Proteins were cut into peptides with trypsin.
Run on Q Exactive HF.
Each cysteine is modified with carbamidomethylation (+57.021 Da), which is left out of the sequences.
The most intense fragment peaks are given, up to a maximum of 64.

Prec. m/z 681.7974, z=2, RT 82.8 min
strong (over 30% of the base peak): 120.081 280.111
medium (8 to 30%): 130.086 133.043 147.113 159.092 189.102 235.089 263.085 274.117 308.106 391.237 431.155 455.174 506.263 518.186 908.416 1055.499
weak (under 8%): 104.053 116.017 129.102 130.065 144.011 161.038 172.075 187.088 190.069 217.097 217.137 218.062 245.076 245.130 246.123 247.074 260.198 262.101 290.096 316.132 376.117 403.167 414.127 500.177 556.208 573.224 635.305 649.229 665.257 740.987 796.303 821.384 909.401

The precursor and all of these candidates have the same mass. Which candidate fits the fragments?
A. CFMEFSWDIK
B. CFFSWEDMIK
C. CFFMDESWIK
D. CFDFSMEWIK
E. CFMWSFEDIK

B
Totals of matched b and y ions: 4 for A, 9 for B, 6 for C, 4 for D and 4 for E.

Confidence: firm
Explained peaks: 104.053 Imm-M, 120.081 Imm-F, 129.102 y1-H2O+, 130.086 y1-NH3+, 133.043 a1+, 147.113 y1+, 159.092 Imm-W, 217.137 internal-MI-CO, 245.076 internal-ED, 245.130 internal-MI, 246.123 internal-SW-CO, 247.074 internal-DM, 260.198 y2+, 274.117 internal-SW, 280.111 a2+, 290.096 b2-H2O+, 308.106 b2+, 376.117 internal-EDM, 391.237 y3+, 431.155 internal-WED, 455.174 b3+, 506.263 y4+, 518.186 internal-SWED, 635.305 y5+, 821.384 y6+, 908.416 y7+